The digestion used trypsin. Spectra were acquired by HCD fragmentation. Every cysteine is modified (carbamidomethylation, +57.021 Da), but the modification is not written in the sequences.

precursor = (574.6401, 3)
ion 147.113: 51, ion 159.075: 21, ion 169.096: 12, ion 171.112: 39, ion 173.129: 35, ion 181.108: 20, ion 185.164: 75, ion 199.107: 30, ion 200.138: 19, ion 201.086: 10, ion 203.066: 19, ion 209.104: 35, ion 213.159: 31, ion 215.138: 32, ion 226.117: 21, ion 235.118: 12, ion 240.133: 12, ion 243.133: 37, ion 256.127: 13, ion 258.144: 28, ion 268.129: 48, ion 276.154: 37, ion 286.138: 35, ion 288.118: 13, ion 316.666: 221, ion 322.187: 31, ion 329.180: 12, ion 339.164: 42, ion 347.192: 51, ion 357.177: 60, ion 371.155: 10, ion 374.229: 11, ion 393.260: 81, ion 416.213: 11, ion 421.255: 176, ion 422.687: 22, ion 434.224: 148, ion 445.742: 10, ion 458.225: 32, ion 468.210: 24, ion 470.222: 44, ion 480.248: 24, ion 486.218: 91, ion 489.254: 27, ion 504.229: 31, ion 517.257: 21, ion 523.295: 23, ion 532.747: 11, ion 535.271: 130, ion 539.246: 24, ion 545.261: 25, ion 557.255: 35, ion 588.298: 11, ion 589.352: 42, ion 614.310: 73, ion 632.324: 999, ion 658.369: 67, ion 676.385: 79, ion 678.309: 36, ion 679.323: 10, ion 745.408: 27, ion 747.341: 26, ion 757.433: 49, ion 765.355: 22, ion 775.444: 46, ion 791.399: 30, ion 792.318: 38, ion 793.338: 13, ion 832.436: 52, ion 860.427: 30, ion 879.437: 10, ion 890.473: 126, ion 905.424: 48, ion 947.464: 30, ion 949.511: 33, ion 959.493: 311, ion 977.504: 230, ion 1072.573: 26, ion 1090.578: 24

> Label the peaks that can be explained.
y(1) (147.11), y(2) (276.15), y(3) (347.19), y(4) (434.22), y(5) (535.27), y(6) (632.32), y(6)++ (316.67), y(7) (745.41), y(8) (832.44), y(9) (947.46), b(2) (213.16), b(4) (421.26), b(8) (775.44), b(9) (890.47), b(9)++ (445.74), b(10) (977.50), b(10)++ (489.25), b(11) (1090.58), y(2)-H2O (258.14), y(3)-H2O (329.18), y(4)-H2O (416.21), y(4)-NH3++ (209.10), y(5)-H2O (517.26), y(6)-H2O (614.31), b(7)-H2O (658.37), b(8)-H2O (757.43), b(10)-H2O (959.49), b(10)-H2O++ (480.25), b(11)-H2O (1072.57), a(2) (185.16), a(4) (393.26), a(10) (949.51), internal-AS (159.08), internal-PA (169.10), internal-PT-CO (171.11), internal-PT (199.11), internal-AE (201.09), internal-DS (203.07), internal-HP (235.12), internal-PAS (256.13), internal-PTS-H2O (268.13), internal-PTS (286.14), internal-SAE (288.12), internal-LAH (322.19), internal-PTSA (357.18), internal-PASVD (470.22), internal-PTSAE (486.22), internal-PASVDS (557.26)

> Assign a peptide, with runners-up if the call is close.
VLAHPASVDSIPTSAEK
ID confidence: confident
Not ruled out: none in contention

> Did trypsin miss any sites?
Zero missed sites.